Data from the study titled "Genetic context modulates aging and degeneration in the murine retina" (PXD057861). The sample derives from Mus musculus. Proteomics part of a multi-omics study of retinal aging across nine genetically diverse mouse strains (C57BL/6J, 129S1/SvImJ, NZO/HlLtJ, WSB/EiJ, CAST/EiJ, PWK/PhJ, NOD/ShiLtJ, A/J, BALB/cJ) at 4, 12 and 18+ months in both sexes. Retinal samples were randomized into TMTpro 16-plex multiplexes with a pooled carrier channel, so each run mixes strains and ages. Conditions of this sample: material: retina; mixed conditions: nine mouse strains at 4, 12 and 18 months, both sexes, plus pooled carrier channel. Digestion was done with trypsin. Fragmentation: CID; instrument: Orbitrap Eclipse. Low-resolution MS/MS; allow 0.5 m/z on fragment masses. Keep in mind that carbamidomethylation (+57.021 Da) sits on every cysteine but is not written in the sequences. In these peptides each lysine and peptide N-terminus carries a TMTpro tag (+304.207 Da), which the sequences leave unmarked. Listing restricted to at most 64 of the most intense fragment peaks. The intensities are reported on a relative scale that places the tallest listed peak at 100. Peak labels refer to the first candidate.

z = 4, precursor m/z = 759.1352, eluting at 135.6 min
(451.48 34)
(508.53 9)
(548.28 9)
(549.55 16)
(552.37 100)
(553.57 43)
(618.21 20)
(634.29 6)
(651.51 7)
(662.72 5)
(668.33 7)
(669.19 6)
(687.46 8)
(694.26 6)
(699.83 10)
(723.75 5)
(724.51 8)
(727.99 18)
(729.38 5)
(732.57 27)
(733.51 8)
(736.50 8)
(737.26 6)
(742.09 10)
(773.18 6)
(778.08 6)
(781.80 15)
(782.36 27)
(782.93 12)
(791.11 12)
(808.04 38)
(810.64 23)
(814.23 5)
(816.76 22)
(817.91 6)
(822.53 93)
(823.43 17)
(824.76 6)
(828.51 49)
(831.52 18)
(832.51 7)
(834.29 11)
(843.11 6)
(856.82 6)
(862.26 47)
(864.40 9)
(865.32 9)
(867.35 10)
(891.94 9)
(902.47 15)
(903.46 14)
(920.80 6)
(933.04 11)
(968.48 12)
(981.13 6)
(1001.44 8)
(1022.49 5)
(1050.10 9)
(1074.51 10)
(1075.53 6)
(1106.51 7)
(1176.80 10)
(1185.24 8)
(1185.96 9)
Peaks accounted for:
mz,ion
451.48,y1+
552.37,y2+
736.50,y11++
668.33,b3+
831.52,b4+
1074.51,b6+
781.80,b10++
810.64,b11++
867.35,b12++
1185.24,b18++
832.51,b4+ M+1
1075.53,b6+ M+1
Peptide call: TDFYDQCNDVGLMAYLGTITK (confidence 0.90)
Elemental formula: C122[13C]14H211N27[15N]4O42S2 | Precursor error: -0.1 ppm | Intensity explained: 25% | Protein match: COP9 signalosome complex subunit 6 (Cops6, O88545) | Location: 274-294 | Taxon: Mus musculus | Stretches of unproven order: T1-F3, D5-Q6, C7-V10, M13-T18